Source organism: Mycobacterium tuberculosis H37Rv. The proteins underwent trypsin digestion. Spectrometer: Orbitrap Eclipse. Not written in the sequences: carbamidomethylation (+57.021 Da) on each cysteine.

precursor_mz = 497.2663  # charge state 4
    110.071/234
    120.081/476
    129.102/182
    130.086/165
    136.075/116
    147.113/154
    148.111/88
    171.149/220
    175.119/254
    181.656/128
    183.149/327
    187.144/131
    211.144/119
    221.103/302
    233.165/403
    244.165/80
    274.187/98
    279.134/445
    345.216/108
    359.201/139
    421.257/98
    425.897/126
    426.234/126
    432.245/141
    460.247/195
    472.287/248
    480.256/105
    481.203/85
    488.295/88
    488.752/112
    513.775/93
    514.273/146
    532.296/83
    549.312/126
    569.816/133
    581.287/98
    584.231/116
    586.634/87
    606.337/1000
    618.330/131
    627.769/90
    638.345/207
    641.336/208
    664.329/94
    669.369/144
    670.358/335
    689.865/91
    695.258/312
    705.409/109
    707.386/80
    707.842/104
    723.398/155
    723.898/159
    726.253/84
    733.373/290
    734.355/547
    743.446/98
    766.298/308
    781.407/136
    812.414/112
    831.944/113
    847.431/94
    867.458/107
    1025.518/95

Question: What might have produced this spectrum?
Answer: PLNTDGIHLGRPPADSPTK, probability 0.99

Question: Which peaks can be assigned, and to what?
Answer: y(1) 147.11, y(3) 345.22, y(4) 432.25, y(8) 812.41, y(11) 2+ 569.82, y(12) 2+ 638.35, y(12) 3+ 425.90, y(14) 2+ 723.40, b(2) 211.14, b(4) 426.23, y(1)-H2O 129.10, y(1)-NH3 130.09, a(2) 183.15, imm H 110.07, y(14) 2+ isotope 723.90

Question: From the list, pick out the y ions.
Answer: y1, y3, y4, y8, y11, y12 and y14.

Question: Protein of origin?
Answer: Probable lipase LipD (lipD, P95290), residues 221 to 239.